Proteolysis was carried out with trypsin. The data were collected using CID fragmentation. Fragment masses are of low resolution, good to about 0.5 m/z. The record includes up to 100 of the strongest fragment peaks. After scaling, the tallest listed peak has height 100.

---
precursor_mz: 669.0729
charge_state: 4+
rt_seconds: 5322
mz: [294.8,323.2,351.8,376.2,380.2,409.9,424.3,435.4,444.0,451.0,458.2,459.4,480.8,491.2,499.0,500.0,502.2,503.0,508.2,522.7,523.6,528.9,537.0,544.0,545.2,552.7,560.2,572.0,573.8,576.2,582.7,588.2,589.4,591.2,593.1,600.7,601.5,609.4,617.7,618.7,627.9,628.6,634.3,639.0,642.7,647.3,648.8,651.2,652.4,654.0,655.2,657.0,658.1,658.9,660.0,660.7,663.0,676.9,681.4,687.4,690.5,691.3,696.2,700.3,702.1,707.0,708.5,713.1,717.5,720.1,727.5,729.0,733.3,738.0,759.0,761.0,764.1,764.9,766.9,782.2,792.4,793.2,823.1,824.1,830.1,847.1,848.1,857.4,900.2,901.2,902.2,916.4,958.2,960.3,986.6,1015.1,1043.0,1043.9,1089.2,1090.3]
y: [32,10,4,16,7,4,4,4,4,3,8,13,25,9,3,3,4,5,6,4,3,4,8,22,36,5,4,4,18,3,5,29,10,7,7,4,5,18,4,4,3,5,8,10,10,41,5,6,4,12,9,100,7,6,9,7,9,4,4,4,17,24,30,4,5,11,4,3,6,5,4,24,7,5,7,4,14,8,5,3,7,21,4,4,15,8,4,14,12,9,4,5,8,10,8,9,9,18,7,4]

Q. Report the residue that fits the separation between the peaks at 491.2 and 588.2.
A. Subtraction gives 97.0, which matches the residue mass of proline (P) (97.1).

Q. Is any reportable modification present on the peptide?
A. Yes, the peptide has a TMT 6/10/11-plex tag on the N-terminus, carbamidomethylation on C3 and a TMT 6/10/11-plex tag on K19.

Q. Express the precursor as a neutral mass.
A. Computed: 2672.262 Da. Method: (m/z − 1.00728) × 4.

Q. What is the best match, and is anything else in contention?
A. [TMT6plex]-IDC[Carbamidomethyl]DNLEQYFMQQGGGPDK[TMT6plex], 99%

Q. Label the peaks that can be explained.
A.
y_10++: 647.3
b_7++: 545.2
y_3++: 294.8
y_3: 588.2
b_9++: 691.3
y_11++: 729.0
y_12++: 793.2
b_16++: 1043.9
y_9++: 573.8
y_1: 376.2
b_11++: 830.1
y_13++: 857.4
y_4++: 323.2
b_6: 960.3
y_2: 491.2
b_15++: 1015.1
b_13++: 958.2
b_2: 458.2
b_4: 733.3

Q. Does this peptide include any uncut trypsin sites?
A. Zero missed sites.